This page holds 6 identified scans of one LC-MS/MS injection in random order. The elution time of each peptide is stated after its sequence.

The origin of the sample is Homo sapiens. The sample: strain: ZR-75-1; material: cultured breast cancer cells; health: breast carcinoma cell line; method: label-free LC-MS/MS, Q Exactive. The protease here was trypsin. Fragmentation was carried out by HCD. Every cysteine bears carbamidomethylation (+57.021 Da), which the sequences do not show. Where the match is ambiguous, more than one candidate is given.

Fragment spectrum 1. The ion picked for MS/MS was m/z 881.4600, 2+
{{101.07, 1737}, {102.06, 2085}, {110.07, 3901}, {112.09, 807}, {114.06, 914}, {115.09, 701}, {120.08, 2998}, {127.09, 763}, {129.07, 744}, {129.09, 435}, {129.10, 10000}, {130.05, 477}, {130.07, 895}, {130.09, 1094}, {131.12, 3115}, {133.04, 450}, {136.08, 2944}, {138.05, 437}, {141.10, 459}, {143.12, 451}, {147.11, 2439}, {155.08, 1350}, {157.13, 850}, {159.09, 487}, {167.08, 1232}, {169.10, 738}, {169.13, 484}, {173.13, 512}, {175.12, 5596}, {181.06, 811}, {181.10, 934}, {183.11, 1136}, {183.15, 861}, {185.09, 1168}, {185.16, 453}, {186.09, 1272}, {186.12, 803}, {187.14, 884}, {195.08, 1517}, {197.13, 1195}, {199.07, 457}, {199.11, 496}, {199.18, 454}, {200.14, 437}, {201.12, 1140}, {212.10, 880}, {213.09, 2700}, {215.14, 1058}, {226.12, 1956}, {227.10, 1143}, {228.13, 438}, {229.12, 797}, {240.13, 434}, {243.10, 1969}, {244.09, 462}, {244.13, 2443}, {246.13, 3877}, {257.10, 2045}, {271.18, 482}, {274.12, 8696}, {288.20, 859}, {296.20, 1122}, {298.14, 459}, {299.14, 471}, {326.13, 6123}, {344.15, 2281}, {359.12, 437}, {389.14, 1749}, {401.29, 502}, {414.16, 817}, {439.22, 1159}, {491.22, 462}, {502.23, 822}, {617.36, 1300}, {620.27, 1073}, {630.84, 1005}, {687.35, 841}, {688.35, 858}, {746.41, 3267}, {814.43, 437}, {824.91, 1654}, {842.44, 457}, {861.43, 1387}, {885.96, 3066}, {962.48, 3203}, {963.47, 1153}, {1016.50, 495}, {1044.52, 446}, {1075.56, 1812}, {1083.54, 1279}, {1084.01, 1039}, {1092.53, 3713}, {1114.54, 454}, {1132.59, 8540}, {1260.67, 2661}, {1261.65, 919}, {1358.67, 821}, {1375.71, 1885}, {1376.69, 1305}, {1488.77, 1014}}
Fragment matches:
* 175.12 = y1
* 288.20 = y2
* 401.29 = y3
* 617.36 = y5
* 746.41 = y6
* 861.43 = y7
* 962.48 = y8
* 1075.56 = y9
* 1132.59 = y10
* 1260.67 = y11
* 630.84 = y11 2+
* 1375.71 = y12
* 688.35 = y12 2+
* 1488.77 = y13
* 824.91 = y14 2+
* 274.12 = b2
* 502.23 = b4
* 687.35 = b6
* 1016.50 = b9
* 271.18 = y2-NH3
* 1358.67 = y12-NH3
* 246.13 = a2
* 389.14 = internal CID
* 102.06 = Imm-E
* 112.09 = Imm-R-NH3
* 133.04 = Imm-C(cam)
Proposed peptide: ICIDKGLTDESEILR
Match confidence: 99%
Eluted at 108.2 min

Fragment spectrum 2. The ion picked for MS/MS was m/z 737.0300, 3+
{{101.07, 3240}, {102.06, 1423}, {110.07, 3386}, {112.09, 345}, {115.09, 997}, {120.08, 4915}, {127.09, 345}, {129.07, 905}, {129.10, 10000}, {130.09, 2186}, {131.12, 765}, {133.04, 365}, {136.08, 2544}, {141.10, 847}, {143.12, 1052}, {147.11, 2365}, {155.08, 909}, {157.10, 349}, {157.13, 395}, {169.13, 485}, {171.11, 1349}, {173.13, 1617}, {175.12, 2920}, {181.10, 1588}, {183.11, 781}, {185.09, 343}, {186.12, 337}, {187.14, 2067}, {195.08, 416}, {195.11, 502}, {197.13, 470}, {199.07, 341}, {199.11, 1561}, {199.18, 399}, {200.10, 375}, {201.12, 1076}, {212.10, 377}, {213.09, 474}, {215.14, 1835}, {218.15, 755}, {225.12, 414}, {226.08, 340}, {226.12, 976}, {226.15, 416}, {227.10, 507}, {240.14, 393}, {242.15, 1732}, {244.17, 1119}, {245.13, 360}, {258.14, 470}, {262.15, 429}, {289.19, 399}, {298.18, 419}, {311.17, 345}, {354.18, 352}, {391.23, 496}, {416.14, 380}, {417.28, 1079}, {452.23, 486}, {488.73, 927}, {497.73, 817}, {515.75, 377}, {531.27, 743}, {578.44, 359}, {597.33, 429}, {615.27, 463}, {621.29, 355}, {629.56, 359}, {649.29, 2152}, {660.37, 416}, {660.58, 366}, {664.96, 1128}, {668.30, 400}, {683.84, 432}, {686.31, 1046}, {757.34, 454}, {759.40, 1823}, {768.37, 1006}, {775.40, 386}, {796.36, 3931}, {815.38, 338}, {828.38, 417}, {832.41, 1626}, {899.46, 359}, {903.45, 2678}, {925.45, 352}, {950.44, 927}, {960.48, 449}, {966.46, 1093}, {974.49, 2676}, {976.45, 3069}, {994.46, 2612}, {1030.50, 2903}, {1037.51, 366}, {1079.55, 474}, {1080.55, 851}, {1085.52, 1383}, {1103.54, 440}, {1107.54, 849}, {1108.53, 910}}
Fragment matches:
* 147.11 = y1
* 218.15 = y2
* 289.19 = y3
* 417.28 = y4
* 660.37 = y6
* 775.40 = y7
* 832.41 = y8
* 903.45 = y9
* 452.23 = y9 2+
* 974.49 = y10
* 649.29 = b5
* 796.36 = b6
* 994.46 = b8
* 497.73 = b8 2+
* 1107.54 = b9
* 129.10 = y1-H2O
* 130.09 = y1-NH3
* 201.12 = y2-NH3
* 258.14 = y5-NH3 2+
* 815.38 = y8-NH3
* 1085.52 = y11-NH3
* 976.45 = b8-H2O
* 488.73 = b8-H2O 2+
* 768.37 = a6
* 966.46 = a8
* 1079.55 = a9
* 200.10 = internal AAG
* 416.14 = internal GDQD
* 101.07 = Imm-Q
* 102.06 = Imm-E
* 112.09 = Imm-R-NH3
* 120.08 = Imm-F
Proposed peptide: FSREEFPTLQAAGDQDKAAK
Match confidence: 90%
Eluted at 52.6 min

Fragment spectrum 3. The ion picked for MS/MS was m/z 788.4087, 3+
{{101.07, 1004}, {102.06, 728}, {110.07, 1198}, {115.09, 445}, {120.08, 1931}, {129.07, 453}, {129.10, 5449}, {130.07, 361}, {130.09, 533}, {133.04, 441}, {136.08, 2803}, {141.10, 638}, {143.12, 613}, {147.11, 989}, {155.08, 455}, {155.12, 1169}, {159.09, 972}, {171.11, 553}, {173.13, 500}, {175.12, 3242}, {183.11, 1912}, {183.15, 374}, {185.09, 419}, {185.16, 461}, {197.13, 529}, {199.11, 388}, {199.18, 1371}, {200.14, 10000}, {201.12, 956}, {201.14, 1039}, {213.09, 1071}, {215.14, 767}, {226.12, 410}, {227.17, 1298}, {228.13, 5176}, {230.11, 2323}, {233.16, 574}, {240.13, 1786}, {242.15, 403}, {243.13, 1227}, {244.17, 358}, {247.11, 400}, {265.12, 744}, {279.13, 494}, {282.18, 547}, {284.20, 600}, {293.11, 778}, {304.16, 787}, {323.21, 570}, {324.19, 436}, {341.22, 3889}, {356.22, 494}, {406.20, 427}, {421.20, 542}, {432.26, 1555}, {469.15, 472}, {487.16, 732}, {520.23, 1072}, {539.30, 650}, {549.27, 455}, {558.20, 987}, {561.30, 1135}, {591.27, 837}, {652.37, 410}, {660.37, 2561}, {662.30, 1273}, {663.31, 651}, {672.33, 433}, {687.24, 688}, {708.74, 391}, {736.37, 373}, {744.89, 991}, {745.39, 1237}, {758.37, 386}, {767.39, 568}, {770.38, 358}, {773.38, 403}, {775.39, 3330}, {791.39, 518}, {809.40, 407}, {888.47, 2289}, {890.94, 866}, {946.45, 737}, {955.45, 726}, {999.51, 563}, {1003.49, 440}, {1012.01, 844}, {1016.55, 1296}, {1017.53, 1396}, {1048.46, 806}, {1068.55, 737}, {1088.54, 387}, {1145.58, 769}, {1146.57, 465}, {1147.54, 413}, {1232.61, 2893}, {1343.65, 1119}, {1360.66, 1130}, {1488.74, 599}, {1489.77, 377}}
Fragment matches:
* 175.12 = y1
* 304.16 = y2
* 432.26 = y3
* 561.30 = y4
* 660.37 = y5
* 775.39 = y6
* 888.47 = y7
* 1016.55 = y8
* 1145.58 = y9
* 1232.61 = y10
* 1360.66 = y11
* 1488.74 = y12
* 744.89 = y12 2+
* 809.40 = y13 2+
* 890.94 = y14 2+
* 955.45 = y15 2+
* 1012.01 = y16 2+
* 1068.55 = y17 2+
* 228.13 = b2
* 341.22 = b3
* 758.37 = y6-NH3
* 999.51 = y8-NH3
* 1343.65 = y11-NH3
* 672.33 = y11-NH3 2+
* 736.37 = y12-NH3 2+
* 946.45 = y15-H2O 2+
* 1003.49 = y16-NH3 2+
* 323.21 = b3-H2O
* 324.19 = b3-NH3
* 200.14 = a2
* 199.18 = internal LL-CO
* 215.14 = internal LE-CO
* 227.17 = internal LL
* 242.15 = internal QL
* 243.13 = internal LE
* 265.12 = internal EY-CO
* 293.11 = internal EY
* 356.22 = internal LLE
* 406.20 = internal LEY
* 549.27 = internal YEKQ
* 101.07 = Imm-Q
* 102.06 = Imm-E
* 136.08 = Imm-Y
* 745.39 = y12 2+ isotope
Proposed peptide: NLLLEYEKQSEQLDVEKER
Match confidence: 99%
Eluted at 106.9 min

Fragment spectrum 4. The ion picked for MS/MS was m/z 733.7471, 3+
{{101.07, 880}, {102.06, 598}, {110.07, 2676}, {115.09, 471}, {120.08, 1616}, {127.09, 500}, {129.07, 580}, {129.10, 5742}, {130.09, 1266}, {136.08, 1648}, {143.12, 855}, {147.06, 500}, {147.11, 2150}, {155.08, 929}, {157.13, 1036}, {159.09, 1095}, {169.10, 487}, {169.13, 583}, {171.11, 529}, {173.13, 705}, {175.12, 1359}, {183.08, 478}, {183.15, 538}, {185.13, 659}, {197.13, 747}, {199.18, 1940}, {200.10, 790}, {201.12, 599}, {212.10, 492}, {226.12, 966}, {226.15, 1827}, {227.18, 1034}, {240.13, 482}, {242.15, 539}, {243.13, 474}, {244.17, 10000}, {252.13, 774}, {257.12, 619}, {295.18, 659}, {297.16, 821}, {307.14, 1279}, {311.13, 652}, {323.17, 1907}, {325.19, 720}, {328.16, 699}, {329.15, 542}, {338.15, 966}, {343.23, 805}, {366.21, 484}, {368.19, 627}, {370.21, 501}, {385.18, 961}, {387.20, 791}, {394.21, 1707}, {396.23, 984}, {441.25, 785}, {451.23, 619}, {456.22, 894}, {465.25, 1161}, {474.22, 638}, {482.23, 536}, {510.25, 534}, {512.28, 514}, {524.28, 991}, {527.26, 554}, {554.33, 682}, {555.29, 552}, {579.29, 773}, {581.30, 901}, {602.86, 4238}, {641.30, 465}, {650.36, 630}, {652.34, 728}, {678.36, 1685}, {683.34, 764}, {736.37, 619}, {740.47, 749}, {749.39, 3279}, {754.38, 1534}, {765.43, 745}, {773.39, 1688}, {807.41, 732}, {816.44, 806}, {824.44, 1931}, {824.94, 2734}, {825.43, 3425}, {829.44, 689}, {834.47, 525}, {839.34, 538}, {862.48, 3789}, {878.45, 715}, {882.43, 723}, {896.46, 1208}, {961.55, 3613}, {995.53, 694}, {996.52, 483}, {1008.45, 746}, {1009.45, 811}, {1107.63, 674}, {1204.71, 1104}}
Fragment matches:
* 147.11 = y1
* 244.17 = y2
* 343.23 = y3
* 740.47 = y8
* 554.33 = y13 2+
* 1204.71 = y14
* 602.86 = y14 2+
* 185.13 = b2
* 242.15 = b3
* 370.21 = b5
* 441.25 = b6
* 512.28 = b7
* 683.34 = b10
* 754.38 = b11
* 896.46 = b13
* 995.53 = b14
* 129.10 = y1-H2O
* 130.09 = y1-NH3
* 226.15 = y2-H2O
* 736.37 = b11-H2O
* 807.41 = b12-H2O
* 878.45 = b13-H2O
* 157.13 = a2
* 200.10 = internal GAA
* 226.12 = internal PGA
* 252.13 = internal PPG
* 257.12 = internal GGAA
* 297.16 = internal PGAA
* 323.17 = internal PPGA
* 368.19 = internal PGAAA
* 394.21 = internal PPGAA
* 465.25 = internal PPGAAA
Proposed peptide: ALGGAAAGGGAAAVPPGAAAGGVALVPK
Match confidence: 99%
Eluted at 119.4 min

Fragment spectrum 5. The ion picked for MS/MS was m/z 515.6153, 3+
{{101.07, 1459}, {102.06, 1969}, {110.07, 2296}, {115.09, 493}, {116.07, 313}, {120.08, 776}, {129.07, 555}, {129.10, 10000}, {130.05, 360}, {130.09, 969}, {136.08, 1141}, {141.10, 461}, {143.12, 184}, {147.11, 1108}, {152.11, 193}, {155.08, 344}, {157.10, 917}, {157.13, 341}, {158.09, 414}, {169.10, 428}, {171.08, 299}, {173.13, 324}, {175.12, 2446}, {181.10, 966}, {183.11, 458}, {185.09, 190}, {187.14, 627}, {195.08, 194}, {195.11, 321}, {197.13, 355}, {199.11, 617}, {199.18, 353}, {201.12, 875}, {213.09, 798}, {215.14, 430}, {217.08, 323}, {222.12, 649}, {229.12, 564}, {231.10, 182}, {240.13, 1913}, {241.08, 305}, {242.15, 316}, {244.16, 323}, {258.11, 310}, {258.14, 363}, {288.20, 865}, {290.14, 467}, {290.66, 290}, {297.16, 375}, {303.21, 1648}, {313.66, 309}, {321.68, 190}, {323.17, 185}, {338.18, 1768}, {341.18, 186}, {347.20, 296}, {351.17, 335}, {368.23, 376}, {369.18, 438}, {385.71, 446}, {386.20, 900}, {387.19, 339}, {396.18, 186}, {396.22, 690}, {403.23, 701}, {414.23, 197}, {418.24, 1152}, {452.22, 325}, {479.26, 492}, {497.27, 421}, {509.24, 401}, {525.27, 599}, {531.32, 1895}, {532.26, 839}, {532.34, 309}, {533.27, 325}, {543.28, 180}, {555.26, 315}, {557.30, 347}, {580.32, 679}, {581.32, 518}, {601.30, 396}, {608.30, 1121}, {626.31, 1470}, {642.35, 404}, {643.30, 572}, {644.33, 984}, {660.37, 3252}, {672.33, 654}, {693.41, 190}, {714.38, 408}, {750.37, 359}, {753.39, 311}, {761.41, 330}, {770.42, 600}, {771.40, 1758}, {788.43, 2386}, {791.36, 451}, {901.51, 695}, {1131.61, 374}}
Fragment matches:
* 147.11 = y1
* 303.21 = y2
* 152.11 = y2 2+
* 418.24 = y3
* 531.32 = y4
* 660.37 = y5
* 788.43 = y6
* 901.51 = y7
* 1131.61 = y9
* 258.14 = b2
* 414.23 = b4
* 543.28 = b5
* 644.33 = b6
* 129.10 = y1-H2O
* 130.09 = y1-NH3
* 321.68 = y5-H2O 2+
* 770.42 = y6-H2O
* 771.40 = y6-NH3
* 385.71 = y6-H2O 2+
* 386.20 = y6-NH3 2+
* 557.30 = y9-H2O 2+
* 240.13 = b2-H2O
* 297.16 = b3-H2O
* 396.22 = b4-H2O
* 199.11 = b4-NH3 2+
* 525.27 = b5-H2O
* 626.31 = b6-H2O
* 313.66 = b6-H2O 2+
* 102.06 = a1
* 387.19 = internal GVET
* 101.07 = Imm-Q
Proposed peptide: EKGVETLQEIDRK
Match confidence: 99%
Eluted at 12.2 min

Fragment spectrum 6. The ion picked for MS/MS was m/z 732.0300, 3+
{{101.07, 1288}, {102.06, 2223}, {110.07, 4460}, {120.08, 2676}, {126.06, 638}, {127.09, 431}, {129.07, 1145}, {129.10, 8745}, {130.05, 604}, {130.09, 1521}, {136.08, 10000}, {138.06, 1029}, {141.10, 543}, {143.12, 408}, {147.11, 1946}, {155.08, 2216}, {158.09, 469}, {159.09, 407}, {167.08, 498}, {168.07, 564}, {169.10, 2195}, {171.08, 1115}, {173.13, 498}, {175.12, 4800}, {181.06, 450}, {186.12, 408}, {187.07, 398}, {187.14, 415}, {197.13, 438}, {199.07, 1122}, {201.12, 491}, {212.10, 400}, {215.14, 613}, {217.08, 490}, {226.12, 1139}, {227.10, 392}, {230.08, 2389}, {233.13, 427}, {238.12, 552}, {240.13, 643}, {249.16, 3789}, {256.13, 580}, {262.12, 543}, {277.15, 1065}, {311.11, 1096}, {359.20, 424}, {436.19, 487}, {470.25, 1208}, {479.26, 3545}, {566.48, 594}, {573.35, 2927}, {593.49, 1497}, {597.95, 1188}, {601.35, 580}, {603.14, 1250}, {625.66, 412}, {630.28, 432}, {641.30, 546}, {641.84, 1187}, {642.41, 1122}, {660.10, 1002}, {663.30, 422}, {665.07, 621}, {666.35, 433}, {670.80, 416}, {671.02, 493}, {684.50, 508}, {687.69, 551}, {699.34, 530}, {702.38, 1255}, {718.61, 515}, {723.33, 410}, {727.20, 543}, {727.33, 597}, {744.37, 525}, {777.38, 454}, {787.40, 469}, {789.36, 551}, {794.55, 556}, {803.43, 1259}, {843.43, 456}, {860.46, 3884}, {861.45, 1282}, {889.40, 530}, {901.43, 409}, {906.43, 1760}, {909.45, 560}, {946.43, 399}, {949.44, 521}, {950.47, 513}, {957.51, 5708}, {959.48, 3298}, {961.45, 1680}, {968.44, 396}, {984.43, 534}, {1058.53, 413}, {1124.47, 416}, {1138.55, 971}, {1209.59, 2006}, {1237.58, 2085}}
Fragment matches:
* 175.12 = y1
* 573.35 = y5
* 702.38 = y6
* 803.43 = y7
* 860.46 = y8
* 957.51 = y9
* 479.26 = y9 2+
* 787.40 = y14 2+
* 959.48 = y17 2+
* 277.15 = b2
* 777.38 = b6
* 906.43 = b7
* 1237.58 = b10
* 946.43 = b17 2+
* 158.09 = y1-NH3
* 843.43 = y8-NH3
* 470.25 = y9-H2O 2+
* 950.47 = y17-H2O 2+
* 889.40 = b7-NH3
* 249.16 = a2
* 1209.59 = a10
* 226.12 = internal APG
* 238.12 = internal PGT-H2O
* 256.13 = internal PGT
* 102.06 = Imm-E
* 136.08 = Imm-Y
Proposed peptide: YLTNEREPYAPGTEGNVKR
Match confidence: 90%
Eluted at 15.9 min